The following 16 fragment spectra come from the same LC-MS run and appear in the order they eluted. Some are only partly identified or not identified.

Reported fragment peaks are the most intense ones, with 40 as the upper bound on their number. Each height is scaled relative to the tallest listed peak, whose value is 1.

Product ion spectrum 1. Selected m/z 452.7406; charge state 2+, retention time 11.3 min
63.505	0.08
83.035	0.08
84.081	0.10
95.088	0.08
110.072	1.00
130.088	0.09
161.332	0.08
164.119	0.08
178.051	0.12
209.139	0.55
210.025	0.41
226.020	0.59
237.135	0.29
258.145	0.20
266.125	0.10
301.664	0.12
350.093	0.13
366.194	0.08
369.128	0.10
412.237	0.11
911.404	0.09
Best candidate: HVANAHQK
Assignment confidence: 40%
Alternative assignments: none
Neutral mass: 903.467 Da
Fragment ions: 84.08 = Imm-K-NH3 | 110.07 = Imm-H | 130.09 = y1-NH3 | 209.14 = a2 | 237.14 = b2 | 258.15 = y2-NH3 | 266.13 = int. HQ | 412.24 = y3

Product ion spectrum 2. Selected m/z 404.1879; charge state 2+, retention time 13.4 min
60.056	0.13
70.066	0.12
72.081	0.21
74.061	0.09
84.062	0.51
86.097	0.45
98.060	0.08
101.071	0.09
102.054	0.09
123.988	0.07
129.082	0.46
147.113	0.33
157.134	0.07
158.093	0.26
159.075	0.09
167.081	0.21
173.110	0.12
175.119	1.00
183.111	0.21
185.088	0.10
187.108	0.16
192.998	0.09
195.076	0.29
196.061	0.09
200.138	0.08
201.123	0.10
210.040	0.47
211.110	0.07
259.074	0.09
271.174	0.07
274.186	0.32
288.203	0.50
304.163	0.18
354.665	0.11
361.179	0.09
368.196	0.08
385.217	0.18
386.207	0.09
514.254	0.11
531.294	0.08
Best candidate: not identified
Neutral mass: 806.361 Da

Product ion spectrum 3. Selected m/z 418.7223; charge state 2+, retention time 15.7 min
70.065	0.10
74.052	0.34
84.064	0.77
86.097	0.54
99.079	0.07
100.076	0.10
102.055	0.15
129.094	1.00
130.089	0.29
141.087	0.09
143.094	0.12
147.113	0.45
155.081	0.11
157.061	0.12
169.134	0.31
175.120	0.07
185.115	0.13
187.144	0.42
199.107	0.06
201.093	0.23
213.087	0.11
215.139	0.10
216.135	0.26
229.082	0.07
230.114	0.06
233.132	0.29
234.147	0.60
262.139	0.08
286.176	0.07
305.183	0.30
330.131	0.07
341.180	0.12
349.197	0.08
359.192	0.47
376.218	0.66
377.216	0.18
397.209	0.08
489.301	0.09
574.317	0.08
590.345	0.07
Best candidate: unidentified
Neutral mass: 835.430 Da

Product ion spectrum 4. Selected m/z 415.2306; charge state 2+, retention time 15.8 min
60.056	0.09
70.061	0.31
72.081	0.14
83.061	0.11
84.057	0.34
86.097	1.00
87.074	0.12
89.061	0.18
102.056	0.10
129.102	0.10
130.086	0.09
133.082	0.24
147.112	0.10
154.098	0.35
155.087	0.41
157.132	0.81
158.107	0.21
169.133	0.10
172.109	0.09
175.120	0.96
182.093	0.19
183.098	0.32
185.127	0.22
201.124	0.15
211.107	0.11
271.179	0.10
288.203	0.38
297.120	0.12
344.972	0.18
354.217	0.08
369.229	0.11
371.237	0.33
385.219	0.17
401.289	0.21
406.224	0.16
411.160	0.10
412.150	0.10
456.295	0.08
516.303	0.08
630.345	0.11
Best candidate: not identified
Neutral mass: 828.447 Da

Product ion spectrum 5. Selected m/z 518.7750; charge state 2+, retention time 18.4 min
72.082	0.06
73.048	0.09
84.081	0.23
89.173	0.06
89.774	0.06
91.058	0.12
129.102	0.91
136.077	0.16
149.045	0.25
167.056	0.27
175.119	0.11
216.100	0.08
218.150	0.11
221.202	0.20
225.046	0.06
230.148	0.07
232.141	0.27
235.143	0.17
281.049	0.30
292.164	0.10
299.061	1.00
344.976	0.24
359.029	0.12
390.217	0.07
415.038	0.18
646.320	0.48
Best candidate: not identified
Neutral mass: 1035.535 Da

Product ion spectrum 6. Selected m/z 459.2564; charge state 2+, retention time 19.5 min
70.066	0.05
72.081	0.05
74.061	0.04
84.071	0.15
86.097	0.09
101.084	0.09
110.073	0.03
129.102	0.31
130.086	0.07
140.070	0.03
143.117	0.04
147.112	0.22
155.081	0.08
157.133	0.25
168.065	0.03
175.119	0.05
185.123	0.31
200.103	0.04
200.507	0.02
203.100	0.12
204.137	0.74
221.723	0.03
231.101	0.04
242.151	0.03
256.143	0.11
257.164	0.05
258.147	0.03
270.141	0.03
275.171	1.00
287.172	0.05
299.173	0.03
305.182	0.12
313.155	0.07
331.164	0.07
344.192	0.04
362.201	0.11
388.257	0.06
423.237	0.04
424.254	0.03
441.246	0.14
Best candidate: KELGQTGGK
Assignment confidence: 45%
Alternative assignments: none
Neutral mass: 916.498 Da
Fragment ions: 74.06 = Imm-T | 86.10 = Imm-L/I | 129.10 = y1-H2O | 130.09 = y1-NH3 | 147.11 = y1 | 204.14 = y2 | 258.15 = b2 | 270.14 = b5-NH3 2+ | 299.17 = int. LGQ | 344.19 = y4-H2O | 362.20 = y4

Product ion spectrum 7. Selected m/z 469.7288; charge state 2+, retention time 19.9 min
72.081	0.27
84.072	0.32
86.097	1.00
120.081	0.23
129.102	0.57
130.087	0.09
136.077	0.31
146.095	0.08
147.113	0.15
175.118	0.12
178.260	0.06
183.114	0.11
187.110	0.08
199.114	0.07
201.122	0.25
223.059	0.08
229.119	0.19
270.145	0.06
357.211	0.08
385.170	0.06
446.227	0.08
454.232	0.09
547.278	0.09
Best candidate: none found
Neutral mass: 937.443 Da

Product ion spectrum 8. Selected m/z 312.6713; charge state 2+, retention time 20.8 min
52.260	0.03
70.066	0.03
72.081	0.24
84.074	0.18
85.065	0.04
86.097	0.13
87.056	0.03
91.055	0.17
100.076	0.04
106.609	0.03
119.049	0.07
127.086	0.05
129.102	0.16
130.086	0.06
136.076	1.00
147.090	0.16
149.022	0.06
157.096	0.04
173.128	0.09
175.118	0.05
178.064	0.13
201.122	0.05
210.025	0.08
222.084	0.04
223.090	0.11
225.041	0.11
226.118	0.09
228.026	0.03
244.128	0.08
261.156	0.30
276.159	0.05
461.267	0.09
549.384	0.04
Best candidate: no peptide assigned
Neutral mass: 623.328 Da

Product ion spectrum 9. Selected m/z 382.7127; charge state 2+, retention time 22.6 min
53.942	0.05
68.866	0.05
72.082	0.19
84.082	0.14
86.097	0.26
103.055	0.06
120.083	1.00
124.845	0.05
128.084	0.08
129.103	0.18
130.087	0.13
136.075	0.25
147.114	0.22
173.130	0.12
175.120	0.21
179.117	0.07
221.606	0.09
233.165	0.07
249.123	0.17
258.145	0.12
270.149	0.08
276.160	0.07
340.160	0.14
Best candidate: unassigned
Neutral mass: 763.411 Da

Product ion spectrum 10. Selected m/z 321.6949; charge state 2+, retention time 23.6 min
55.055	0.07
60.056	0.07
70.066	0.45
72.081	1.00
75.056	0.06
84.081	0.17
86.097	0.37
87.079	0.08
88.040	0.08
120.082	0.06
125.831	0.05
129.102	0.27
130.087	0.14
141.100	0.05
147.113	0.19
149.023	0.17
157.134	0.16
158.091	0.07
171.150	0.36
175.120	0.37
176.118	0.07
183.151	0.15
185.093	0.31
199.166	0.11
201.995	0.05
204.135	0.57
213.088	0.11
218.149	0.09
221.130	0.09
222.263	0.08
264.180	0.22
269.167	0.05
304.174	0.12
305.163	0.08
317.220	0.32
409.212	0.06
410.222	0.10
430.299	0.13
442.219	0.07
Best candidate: no confident match
Neutral mass: 641.375 Da

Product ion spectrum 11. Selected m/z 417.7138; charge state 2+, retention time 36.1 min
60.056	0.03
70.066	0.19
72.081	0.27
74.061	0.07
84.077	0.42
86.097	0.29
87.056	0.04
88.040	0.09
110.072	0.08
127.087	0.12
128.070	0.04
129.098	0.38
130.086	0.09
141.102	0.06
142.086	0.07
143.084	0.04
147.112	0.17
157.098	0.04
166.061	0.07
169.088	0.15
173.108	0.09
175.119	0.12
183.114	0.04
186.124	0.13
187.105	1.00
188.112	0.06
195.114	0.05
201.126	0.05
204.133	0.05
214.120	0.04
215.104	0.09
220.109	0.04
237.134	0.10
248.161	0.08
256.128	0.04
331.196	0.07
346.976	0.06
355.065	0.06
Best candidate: none found
Neutral mass: 833.413 Da

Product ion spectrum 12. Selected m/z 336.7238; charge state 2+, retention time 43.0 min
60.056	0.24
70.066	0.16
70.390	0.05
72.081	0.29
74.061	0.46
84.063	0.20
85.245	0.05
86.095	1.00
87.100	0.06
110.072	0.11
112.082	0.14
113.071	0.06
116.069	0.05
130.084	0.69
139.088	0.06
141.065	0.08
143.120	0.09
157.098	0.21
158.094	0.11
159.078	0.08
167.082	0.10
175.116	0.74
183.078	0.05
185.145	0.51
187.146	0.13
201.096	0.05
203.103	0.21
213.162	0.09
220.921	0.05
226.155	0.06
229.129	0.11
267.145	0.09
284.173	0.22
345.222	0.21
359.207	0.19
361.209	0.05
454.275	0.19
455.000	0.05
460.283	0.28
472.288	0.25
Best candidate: no reliable match
Neutral mass: 671.433 Da

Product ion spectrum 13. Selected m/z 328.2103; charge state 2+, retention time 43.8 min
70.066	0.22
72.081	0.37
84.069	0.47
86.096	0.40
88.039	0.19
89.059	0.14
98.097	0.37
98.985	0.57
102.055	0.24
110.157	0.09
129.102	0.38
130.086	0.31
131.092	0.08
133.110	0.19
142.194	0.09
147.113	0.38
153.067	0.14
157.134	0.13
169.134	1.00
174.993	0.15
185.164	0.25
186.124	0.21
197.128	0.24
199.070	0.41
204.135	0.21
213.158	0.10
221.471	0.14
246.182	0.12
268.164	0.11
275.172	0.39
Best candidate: IGPLAGK
Assignment confidence: 60%
Alternative assignments: none
Neutral mass: 654.406 Da
Fragment ions: 70.07 = Imm-P | 86.10 = Imm-L/I | 129.10 = y1-H2O | 130.09 = y1-NH3 | 147.11 = y1 | 186.12 = y2-H2O | 204.14 = y2 | 268.16 = b3 | 275.17 = y3

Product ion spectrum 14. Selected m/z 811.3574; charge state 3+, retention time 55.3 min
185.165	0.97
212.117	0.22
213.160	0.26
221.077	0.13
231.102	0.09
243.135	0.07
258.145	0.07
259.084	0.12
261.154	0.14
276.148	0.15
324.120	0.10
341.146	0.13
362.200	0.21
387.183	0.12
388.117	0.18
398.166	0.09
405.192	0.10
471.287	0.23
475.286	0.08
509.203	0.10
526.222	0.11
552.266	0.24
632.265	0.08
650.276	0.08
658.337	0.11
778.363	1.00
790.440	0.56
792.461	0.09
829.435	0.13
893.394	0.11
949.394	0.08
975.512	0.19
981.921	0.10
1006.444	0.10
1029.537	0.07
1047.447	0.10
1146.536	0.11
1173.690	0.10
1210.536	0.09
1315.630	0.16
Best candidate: unassigned
Neutral mass: 2431.050 Da

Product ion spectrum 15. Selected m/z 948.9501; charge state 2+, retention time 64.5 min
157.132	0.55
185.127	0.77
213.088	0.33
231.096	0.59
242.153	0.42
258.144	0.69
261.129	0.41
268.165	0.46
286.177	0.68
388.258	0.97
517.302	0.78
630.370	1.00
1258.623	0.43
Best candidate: ALTEC(+57.02)STM(+15.99)EEVLELQK
Assignment confidence: 90%
Alternative assignments: none
Mass error: +0.0 ppm
Backbone bonds with an ion: 5 of 15
Neutral mass: 1895.886 Da
Fragment ions: 157.13 = a2 | 185.13 = b2 | 242.15 = int. LQ | 258.14 = y2-NH3 | 268.17 = b3-H2O | 286.18 = b3 | 388.26 = y3 | 517.30 = y4 | 630.37 = y5

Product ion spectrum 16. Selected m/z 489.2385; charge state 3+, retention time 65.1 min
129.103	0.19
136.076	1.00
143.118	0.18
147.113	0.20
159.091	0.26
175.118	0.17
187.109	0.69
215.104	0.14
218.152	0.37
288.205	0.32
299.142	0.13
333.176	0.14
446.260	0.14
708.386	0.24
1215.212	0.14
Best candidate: YKDTWYYLDAK
Assignment confidence: 90%
Alternative assignments: none
Mass error: +0.8 ppm
Backbone bonds with an ion: 4 of 10
Neutral mass: 1464.694 Da
Fragment ions: 129.10 = y1-H2O | 136.08 = Imm-Y | 147.11 = y1 | 159.09 = Imm-W | 218.15 = y2 | 333.18 = y3 | 446.26 = y4

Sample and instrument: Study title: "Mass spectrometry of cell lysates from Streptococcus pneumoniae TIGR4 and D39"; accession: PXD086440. The study's record names Streptococcus pneumoniae TIGR4 and Streptococcus pneumoniae D39. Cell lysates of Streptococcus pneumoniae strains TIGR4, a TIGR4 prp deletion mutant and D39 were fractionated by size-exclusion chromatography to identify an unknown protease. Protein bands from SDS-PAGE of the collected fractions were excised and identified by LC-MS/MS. Experimental condition: strain: TIGR4; genotype: wild type; material: cell lysate; extract: size-exclusion fractions 4-5, >10 kDa, SDS-PAGE band. Protease: trypsin. Analysis was carried out on Q Exactive HF.